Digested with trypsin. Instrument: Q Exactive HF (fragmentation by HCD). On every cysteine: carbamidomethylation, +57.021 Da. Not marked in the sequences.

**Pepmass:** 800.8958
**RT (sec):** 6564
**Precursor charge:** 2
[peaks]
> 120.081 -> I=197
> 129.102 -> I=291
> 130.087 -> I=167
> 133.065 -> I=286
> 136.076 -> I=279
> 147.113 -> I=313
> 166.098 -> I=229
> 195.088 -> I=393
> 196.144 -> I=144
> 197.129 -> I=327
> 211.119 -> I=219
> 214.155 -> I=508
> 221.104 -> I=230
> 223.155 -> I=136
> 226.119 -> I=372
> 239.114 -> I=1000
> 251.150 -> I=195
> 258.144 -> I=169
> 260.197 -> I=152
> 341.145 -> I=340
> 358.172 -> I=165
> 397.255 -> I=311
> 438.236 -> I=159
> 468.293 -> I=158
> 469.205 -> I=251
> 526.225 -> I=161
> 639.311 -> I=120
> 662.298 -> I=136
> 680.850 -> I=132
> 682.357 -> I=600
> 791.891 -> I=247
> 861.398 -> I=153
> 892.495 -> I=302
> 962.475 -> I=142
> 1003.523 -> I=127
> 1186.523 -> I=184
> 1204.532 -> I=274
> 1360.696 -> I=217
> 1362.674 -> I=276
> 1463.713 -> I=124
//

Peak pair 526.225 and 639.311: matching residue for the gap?
It works out to 113.086, which fits leucine or isoleucine (L/I) (residue mass 113.084).

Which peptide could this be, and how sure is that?
HTTADIFSEMAHIK
Assignment confidence: 99%

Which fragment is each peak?
b2	239.114
y1	147.113
y3	397.255
y1-H2O	129.102
y12	1362.674
b11	1204.532
p-H2O++	791.891
b2-H2O	221.104
a2	211.119
imm F	120.081
int HI	251.150
b11-H2O	1186.523
y1-NH3	130.087
b5	526.225
y4	468.293
y2	260.197
y8	962.475
b12-H2O++	662.298
int HI-CO	223.155
y13	1463.713
b6	639.311
Likely interfering peptide: QLPQDQPLPFYQK [z=2] - y3 438.236, y5 682.357, y7 892.495, y11 1360.696